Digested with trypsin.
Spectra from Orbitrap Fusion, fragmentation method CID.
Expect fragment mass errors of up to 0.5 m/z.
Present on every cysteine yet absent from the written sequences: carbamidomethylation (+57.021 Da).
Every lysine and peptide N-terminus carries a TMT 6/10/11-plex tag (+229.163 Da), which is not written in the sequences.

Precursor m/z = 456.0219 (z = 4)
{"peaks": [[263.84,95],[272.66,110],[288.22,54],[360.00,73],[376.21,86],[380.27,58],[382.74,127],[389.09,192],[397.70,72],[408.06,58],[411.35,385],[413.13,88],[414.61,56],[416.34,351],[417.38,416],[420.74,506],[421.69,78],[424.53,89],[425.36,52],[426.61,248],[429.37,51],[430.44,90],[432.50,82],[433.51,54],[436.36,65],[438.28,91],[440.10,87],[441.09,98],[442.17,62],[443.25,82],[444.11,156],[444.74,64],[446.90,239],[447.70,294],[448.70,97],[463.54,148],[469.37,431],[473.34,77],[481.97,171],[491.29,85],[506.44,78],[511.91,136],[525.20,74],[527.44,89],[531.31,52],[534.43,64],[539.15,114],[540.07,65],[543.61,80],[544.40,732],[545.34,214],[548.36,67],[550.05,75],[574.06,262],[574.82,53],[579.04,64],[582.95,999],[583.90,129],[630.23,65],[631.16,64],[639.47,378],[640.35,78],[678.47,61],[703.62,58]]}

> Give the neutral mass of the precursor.
Computed: 1820.058 Da. Method: (m/z − 1.00728) × 4.

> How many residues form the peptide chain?
13 residues in total.

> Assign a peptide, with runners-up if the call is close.
RLNHLVDSLQQLR [99%]

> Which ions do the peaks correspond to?
y2 288.22, y3 416.34, y4 544.40, y7^2 430.44, b5^2 432.50, b6^2 481.97, b8^2 582.95, b10^3 469.37, b9^2 or y5-H2O 639.47, y4 isotope 545.34